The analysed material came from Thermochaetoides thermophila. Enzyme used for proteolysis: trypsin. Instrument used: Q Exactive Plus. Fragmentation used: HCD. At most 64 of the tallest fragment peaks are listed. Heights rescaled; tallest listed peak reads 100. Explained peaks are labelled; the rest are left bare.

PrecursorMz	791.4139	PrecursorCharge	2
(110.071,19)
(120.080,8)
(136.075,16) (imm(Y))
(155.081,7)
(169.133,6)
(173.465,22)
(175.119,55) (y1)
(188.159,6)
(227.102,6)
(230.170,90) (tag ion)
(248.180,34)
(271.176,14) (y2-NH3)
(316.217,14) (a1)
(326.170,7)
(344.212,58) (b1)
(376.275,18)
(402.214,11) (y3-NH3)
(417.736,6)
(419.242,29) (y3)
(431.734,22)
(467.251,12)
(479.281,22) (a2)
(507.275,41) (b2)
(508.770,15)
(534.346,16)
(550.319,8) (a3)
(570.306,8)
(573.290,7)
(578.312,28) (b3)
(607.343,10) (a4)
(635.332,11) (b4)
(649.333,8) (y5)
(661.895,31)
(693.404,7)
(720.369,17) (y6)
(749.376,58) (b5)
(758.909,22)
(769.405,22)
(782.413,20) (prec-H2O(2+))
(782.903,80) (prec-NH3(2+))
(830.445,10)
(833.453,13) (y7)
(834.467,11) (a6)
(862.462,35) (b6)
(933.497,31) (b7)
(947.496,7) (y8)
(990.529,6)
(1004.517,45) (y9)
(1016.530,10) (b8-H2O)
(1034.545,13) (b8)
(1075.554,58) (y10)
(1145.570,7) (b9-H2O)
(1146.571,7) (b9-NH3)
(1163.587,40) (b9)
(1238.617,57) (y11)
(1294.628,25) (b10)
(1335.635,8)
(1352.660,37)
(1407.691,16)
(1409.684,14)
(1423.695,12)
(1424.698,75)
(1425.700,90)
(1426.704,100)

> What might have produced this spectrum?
{"[TMT6plex]-NYAGNIATEMIR": "99%"}

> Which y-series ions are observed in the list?
y1, y3, y5, y6, y7, y8, y9, y10 and y11.